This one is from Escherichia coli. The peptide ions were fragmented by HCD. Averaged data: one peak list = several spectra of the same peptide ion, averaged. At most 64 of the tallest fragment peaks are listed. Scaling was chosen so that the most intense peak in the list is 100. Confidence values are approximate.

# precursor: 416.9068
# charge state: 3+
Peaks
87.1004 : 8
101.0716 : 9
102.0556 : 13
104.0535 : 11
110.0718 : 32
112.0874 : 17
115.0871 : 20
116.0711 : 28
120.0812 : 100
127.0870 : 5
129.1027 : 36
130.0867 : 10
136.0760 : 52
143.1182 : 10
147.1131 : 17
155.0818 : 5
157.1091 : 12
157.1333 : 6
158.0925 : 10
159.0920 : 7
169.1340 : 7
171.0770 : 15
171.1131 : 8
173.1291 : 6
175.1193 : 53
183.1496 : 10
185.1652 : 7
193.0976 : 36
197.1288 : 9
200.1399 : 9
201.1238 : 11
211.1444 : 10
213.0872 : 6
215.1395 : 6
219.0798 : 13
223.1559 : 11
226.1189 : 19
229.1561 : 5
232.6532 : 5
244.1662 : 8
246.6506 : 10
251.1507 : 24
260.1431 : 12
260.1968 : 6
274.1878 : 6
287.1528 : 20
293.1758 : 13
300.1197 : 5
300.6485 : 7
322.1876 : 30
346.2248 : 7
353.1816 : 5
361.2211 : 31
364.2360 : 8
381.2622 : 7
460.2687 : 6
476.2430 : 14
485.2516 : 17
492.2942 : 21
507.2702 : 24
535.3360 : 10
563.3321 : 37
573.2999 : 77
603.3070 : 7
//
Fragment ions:
175.1193	y1 +R
274.1878	y2 +V
361.2211	y3 +S
476.2430	y4 +D
573.2999	y5 +P
287.1528	y5^2+
251.1507	b2 +HL
364.2360	b3 +L
492.2942	b4 +Q
246.6506	b4^2+
563.3321	b5 +A
157.1091	y1-H2O
158.0925	y1-NH3
346.2248	b3-H2O
223.1559	a2
535.3360	a5
300.1197	internal PDS
101.0716	Q immonium
110.0718	H immonium
112.0874	R-NH3 immonium
Candidate: HLLQALPDSVR (0.99)
Molecular formula: C55H93N17O16 | Theoretical neutral mass: 1247.6986 Da | Share of listed intensity explained: 39% | Bonds covered: 9 of 10 | Order not fixed by the main ion series: H1-L2